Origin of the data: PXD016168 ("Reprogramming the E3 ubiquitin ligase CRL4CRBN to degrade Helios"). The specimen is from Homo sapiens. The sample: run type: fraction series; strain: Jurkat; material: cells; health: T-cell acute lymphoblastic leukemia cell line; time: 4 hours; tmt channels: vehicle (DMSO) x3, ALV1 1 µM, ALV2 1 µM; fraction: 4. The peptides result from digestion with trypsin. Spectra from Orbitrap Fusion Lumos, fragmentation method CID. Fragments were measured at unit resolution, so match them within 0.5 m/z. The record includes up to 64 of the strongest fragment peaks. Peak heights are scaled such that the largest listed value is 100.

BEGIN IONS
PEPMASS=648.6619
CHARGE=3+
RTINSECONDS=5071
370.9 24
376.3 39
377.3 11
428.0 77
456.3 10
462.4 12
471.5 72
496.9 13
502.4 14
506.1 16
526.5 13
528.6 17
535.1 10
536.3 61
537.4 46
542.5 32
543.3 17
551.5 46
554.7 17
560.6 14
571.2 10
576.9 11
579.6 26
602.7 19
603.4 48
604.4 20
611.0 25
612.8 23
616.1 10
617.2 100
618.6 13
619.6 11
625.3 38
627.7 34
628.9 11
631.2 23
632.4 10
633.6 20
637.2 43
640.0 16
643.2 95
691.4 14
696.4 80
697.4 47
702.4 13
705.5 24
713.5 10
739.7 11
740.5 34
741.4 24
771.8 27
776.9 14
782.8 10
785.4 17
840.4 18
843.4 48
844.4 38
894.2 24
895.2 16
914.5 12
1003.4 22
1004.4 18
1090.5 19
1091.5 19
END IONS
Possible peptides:
- (tmt)-LIFHNSC(cam)FC(cam)C(cam)K(tmt) (very strong)
Modified residues: a TMT 6/10/11-plex tag on the N-terminus, carbamidomethylation on C7, carbamidomethylation on C9, carbamidomethylation on C10 and a TMT 6/10/11-plex tag on K11
Calculated mass: 1942.9622 Da
Explained intensity: 39%
Bond coverage: 8 of 10
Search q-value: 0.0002
Source protein: LIM domain-containing protein 2 (LIMD2, Q9BT23)
Residues: 58-68
Observed mass: 1942.964 Da
Order taken from the database: L1-I2, F3-H4
Peak labels: [(370.9, "b4²⁺"), (376.3, "y1"), (377.3, "y1 isotope"), (428.0, "b5²⁺"), (456.3, "b2"), (462.4, "b6-H2O²⁺"), (471.5, "b6²⁺"), (502.4, "y5²⁺"), (536.3, "y2"), (551.5, "b7²⁺"), (602.7, "y7²⁺"), (625.3, "b8²⁺"), (696.4, "y3"), (697.4, "y3 isotope"), (740.5, "b4"), (843.4, "y4"), (1003.4, "y5"), (1090.5, "y6")]